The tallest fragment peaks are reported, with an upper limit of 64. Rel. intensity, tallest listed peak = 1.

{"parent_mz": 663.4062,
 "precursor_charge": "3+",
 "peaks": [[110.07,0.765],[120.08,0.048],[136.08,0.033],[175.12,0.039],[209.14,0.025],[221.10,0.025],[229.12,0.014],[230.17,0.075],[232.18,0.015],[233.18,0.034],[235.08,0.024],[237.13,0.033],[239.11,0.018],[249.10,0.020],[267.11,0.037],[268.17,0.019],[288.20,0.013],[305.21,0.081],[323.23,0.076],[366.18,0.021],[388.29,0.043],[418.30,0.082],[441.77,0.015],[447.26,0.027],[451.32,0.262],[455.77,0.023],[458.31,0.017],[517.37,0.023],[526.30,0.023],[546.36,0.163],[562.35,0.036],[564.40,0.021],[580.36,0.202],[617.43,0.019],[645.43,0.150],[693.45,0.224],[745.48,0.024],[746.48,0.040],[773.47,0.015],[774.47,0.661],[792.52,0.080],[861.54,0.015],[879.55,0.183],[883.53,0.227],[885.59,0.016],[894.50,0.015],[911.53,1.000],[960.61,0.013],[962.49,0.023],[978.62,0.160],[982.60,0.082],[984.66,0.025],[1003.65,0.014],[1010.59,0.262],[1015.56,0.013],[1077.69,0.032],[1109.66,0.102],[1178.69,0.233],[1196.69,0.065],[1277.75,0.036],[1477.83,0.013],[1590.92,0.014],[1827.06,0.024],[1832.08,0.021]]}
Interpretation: [TMTpro]-LQVEHVVSVLEK[TMTpro]
Estimated confidence: confident
Formula: C78[13C]14H156N18[15N]4O25
Theoretical neutral mass: 1987.1963 Da
Cleavages seen: 11 of 11
Peaks accounted for:
| m/z | ion |
|---|---|
| 110.07 | imm(H) |
| 209.14 | int(HV-CO) |
| 229.12 | int(VE) |
| 237.13 | int(HV) |
| 239.11 | int(EH-CO) |
| 249.10 | int(EH-H2O) |
| 267.11 | int(EH) |
| 305.21 | tag ion |
| 366.18 | int(VEH) |
| 418.30 | b1+ |
| 447.26 | b5-H2O++ |
| 451.32 | y1+ |
| 546.36 | b2+ |
| 562.35 | y2-H2O+ |
| 580.36 | y2+ |
| 617.43 | a3+ |
| 645.43 | b3+ |
| 693.45 | y3+ |
| 746.48 | a4+ |
| 774.47 | b4+ |
| 792.52 | y4+ |
| 861.54 | y5-H2O+ |
| 879.55 | y5+ |
| 883.53 | a5+ |
| 894.50 | b5-NH3+ |
| 911.53 | b5+ |
| 960.61 | y6-H2O+ |
| 978.62 | y6+ |
| 982.60 | a6+ |
| 1010.59 | b6+ |
| 1077.69 | y7+ |
| 1109.66 | b7+ |
| 1178.69 | b8-H2O+ |
| 1196.69 | b8+ |
| 1277.75 | b9-H2O+ |

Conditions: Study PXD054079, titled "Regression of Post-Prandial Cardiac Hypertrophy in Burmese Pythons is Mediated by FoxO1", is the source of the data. Taxonomy: Python bivittatus. Experimental condition: material: heart ventricle tissue; mixed: pooled feeding timepoints (TMT multiplex). Protein digestion was performed with trypsin. Source instrument: Q Exactive HF-X. Fragment peaks have been charge-reduced to 1+ wherever their charge could be determined.